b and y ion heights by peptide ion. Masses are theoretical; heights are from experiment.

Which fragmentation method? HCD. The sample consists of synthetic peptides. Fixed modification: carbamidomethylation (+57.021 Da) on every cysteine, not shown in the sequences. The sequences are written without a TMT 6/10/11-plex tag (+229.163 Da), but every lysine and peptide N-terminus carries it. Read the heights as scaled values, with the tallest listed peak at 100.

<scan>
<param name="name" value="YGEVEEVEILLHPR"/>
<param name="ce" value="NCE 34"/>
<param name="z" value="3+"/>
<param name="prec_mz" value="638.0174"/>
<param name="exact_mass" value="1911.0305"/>
<msms>
<Peak m_z="175.12" relInt="76" annotation="y1"/>
<Peak m_z="205.12" relInt="6" annotation="y3^2"/>
<Peak m_z="261.66" relInt="6" annotation="y4^2"/>
<Peak m_z="272.17" relInt="47" annotation="y2"/>
<Peak m_z="318.20" relInt="9" annotation="y5^2"/>
<Peak m_z="374.75" relInt="7" annotation="y6^2"/>
<Peak m_z="409.23" relInt="49" annotation="y3"/>
<Peak m_z="439.27" relInt="9" annotation="y7^2"/>
<Peak m_z="450.26" relInt="5" annotation="b2"/>
<Peak m_z="522.31" relInt="69" annotation="y4"/>
<Peak m_z="579.30" relInt="47" annotation="b3"/>
<Peak m_z="635.40" relInt="80" annotation="y5"/>
<Peak m_z="678.37" relInt="57" annotation="b4"/>
<Peak m_z="748.48" relInt="51" annotation="y6"/>
<Peak m_z="807.41" relInt="63" annotation="b5"/>
<Peak m_z="877.53" relInt="76" annotation="y7"/>
<Peak m_z="936.45" relInt="100" annotation="b6"/>
<Peak m_z="976.59" relInt="19" annotation="y8"/>
<Peak m_z="1035.52" relInt="19" annotation="b7"/>
<Peak m_z="1164.56" relInt="45" annotation="b8"/>
</msms>
</scan>

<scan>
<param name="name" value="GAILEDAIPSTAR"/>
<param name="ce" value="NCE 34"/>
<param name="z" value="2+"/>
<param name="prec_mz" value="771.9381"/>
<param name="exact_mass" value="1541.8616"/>
<msms>
<Peak m_z="175.12" relInt="45" annotation="y1"/>
<Peak m_z="246.16" relInt="8" annotation="y2"/>
<Peak m_z="287.19" relInt="23" annotation="b1"/>
<Peak m_z="347.20" relInt="4" annotation="y3"/>
<Peak m_z="358.23" relInt="61" annotation="b2"/>
<Peak m_z="434.24" relInt="3" annotation="y4"/>
<Peak m_z="471.31" relInt="58" annotation="b3"/>
<Peak m_z="531.29" relInt="46" annotation="y5"/>
<Peak m_z="584.40" relInt="31" annotation="b4"/>
<Peak m_z="644.37" relInt="9" annotation="y6"/>
<Peak m_z="713.44" relInt="19" annotation="b5"/>
<Peak m_z="715.41" relInt="100" annotation="y7"/>
<Peak m_z="828.47" relInt="75" annotation="b6"/>
<Peak m_z="830.44" relInt="19" annotation="y8"/>
<Peak m_z="899.50" relInt="45" annotation="b7"/>
<Peak m_z="959.48" relInt="14" annotation="y9"/>
<Peak m_z="1012.59" relInt="31" annotation="b8"/>
<Peak m_z="1072.56" relInt="17" annotation="y10"/>
<Peak m_z="1185.65" relInt="9" annotation="y11"/>
<Peak m_z="1256.68" relInt="3" annotation="y12"/>
<Peak m_z="1368.76" relInt="2" annotation="b12"/>
</msms>
</scan>

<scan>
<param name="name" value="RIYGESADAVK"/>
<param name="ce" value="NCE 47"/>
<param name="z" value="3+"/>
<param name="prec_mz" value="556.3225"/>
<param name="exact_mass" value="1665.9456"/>
<msms>
<Peak m_z="193.64" relInt="17" annotation="b1^2"/>
<Peak m_z="250.18" relInt="2" annotation="b2^2"/>
<Peak m_z="331.71" relInt="3" annotation="b3^2"/>
<Peak m_z="360.22" relInt="7" annotation="b4^2"/>
<Peak m_z="376.28" relInt="100" annotation="y1"/>
<Peak m_z="386.27" relInt="17" annotation="b1"/>
<Peak m_z="424.75" relInt="23" annotation="b5^2"/>
<Peak m_z="468.26" relInt="14" annotation="b6^2"/>
<Peak m_z="475.34" relInt="42" annotation="y2"/>
<Peak m_z="499.36" relInt="2" annotation="b2"/>
<Peak m_z="503.78" relInt="6" annotation="b7^2"/>
<Peak m_z="546.38" relInt="36" annotation="y3"/>
<Peak m_z="561.29" relInt="72" annotation="b8^2"/>
<Peak m_z="596.81" relInt="6" annotation="b9^2"/>
<Peak m_z="661.41" relInt="17" annotation="y4"/>
<Peak m_z="662.42" relInt="5" annotation="b3"/>
<Peak m_z="719.44" relInt="4" annotation="b4"/>
<Peak m_z="732.45" relInt="5" annotation="y5"/>
<Peak m_z="819.48" relInt="3" annotation="y6"/>
<Peak m_z="848.48" relInt="10" annotation="b5"/>
<Peak m_z="935.51" relInt="4" annotation="b6"/>
<Peak m_z="1005.54" relInt="2" annotation="y8"/>
<Peak m_z="1006.55" relInt="2" annotation="b7"/>
<Peak m_z="1121.58" relInt="23" annotation="b8"/>
<Peak m_z="1192.62" relInt="2" annotation="b9"/>
</msms>
</scan>

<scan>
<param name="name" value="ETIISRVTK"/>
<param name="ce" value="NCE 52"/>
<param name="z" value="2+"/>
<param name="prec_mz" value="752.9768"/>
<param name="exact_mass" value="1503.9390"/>
<msms>
<Peak m_z="359.21" relInt="88" annotation="b1"/>
<Peak m_z="376.28" relInt="24" annotation="y1"/>
<Peak m_z="460.26" relInt="100" annotation="b2"/>
<Peak m_z="477.32" relInt="15" annotation="y2"/>
<Peak m_z="573.34" relInt="50" annotation="b3"/>
<Peak m_z="576.39" relInt="10" annotation="y3"/>
<Peak m_z="686.43" relInt="18" annotation="b4"/>
<Peak m_z="773.46" relInt="6" annotation="b5"/>
<Peak m_z="929.56" relInt="4" annotation="b6"/>
</msms>
</scan>

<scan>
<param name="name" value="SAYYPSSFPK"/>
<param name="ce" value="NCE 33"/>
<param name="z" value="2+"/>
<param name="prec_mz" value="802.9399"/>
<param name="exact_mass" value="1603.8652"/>
<msms>
<Peak m_z="317.20" relInt="22" annotation="b1"/>
<Peak m_z="376.28" relInt="9" annotation="y1"/>
<Peak m_z="388.24" relInt="37" annotation="b2"/>
<Peak m_z="446.26" relInt="3" annotation="y6^2"/>
<Peak m_z="473.33" relInt="100" annotation="y2"/>
<Peak m_z="527.79" relInt="2" annotation="y7^2"/>
<Peak m_z="551.30" relInt="71" annotation="b3"/>
<Peak m_z="620.40" relInt="12" annotation="y3"/>
<Peak m_z="707.43" relInt="9" annotation="y4"/>
<Peak m_z="714.37" relInt="70" annotation="b4"/>
<Peak m_z="794.46" relInt="18" annotation="y5"/>
<Peak m_z="811.42" relInt="2" annotation="b5"/>
<Peak m_z="891.51" relInt="71" annotation="y6"/>
<Peak m_z="898.45" relInt="5" annotation="b6"/>
<Peak m_z="985.48" relInt="9" annotation="b7"/>
<Peak m_z="1054.58" relInt="13" annotation="y7"/>
<Peak m_z="1132.55" relInt="11" annotation="b8"/>
<Peak m_z="1217.64" relInt="6" annotation="y8"/>
<Peak m_z="1288.68" relInt="4" annotation="y9"/>
</msms>
</scan>